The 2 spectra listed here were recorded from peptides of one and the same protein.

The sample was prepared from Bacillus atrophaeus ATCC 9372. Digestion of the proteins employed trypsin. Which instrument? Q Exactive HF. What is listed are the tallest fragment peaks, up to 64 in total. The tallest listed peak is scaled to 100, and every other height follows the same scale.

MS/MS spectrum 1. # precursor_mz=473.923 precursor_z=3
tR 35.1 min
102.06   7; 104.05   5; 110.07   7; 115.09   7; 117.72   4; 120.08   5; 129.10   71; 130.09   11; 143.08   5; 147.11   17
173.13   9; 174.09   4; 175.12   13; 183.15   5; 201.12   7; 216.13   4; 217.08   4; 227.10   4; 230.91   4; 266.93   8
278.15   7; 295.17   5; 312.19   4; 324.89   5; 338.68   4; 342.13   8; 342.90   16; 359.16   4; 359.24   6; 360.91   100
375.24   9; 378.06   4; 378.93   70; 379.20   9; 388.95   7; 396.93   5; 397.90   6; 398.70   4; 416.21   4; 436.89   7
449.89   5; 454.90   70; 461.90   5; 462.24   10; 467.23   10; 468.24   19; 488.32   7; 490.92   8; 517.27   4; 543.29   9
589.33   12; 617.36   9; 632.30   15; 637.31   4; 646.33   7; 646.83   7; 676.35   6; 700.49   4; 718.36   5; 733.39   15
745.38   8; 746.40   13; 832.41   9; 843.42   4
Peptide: KDDISKGSPITMK
Posterior probability: 99%
Annotation:
129.10 y1-H2O
468.24 parent-NH3(3+)
147.11 y1
733.39 y7
589.33 y5
130.09 y1-NH3
379.20 y3
342.13 b3-NH3
646.33 y12(2+)
278.15 y2
295.17 y5(2+)
104.05 imm(M)
227.10 b2-NH3
416.21 b8(2+)
216.13 a2
359.16 b3

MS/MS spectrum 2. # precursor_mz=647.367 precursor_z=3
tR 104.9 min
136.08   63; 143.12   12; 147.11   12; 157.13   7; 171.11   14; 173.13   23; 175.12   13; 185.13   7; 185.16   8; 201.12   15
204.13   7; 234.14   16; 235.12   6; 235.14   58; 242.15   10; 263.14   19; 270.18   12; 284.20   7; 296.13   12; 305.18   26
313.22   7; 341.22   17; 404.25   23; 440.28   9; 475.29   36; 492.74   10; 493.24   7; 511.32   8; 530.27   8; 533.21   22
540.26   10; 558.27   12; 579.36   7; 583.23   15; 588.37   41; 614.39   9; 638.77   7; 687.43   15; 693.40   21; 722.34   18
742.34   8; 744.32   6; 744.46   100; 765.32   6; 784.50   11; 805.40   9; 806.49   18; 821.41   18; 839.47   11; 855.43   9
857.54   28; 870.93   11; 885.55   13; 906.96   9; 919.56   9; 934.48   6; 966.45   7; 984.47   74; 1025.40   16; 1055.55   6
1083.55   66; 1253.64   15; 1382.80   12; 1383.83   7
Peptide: YVASHPSIEVLGVIAVASK
Posterior probability: 99%
Annotation:
744.46 y8
984.47 b9
1083.55 b10
136.08 imm(Y)
235.14 a2
588.37 y6
475.29 y5
857.54 y9
305.18 y3
404.25 y4
173.13 internal SI-CO
263.14 b2
341.22 internal GVIA
234.14 y2
687.43 y7
201.12 internal SI
1253.64 b12
171.11 internal VA
143.12 internal VA-CO
1382.80 y14
558.27 b5
296.13 internal ASH
270.18 internal VLG
147.11 y1
839.47 y17(2+)
492.74 b9(2+)
540.26 b5-H2O
242.15 internal AVA
855.43 b8
530.27 a5
742.34 b7
185.13 internal IA
157.13 internal IA-CO
284.20 internal VIA
966.45 b9-H2O
1055.55 a10
235.12 internal HP

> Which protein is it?
Stage V sporulation germinant protein (BATR1942_09975, A0ABM5LYZ0).

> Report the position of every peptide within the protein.
YVASHPSIEVLGVIAVASK (81-99), KDDISKGSPITMK (164-176).

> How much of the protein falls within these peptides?
They cover 16% of the protein, 32 of its 196 residues.